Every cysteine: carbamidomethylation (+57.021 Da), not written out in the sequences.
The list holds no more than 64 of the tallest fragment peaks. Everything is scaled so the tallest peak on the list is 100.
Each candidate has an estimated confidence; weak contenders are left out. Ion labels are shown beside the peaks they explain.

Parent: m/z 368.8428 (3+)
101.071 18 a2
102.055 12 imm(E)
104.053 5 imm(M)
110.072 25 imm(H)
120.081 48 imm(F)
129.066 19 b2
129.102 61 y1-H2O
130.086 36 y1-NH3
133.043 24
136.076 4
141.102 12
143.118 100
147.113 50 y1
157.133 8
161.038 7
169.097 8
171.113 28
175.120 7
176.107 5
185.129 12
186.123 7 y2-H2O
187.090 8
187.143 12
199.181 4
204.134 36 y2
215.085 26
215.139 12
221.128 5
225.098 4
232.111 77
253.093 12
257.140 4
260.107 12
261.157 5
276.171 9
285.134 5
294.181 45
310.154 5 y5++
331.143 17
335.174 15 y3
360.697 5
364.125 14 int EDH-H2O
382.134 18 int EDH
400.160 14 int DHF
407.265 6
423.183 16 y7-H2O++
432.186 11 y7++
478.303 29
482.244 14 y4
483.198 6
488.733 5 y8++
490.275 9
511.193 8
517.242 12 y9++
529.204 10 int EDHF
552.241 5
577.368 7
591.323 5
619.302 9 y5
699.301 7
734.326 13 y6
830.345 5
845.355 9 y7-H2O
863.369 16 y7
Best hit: AGLEDHFMGK - 0.99
Mods: none
Calculated mass: 1103.5070 Da
Mass error: -0.4 ppm
Share of listed intensity explained: 47%
Bonds covered: 9 of 9
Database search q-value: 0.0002
Observed mass: 1103.507 Da

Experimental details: Digestion was done with trypsin. Tandem mass spectra were obtained on Q Exactive HF by means of HCD fragmentation.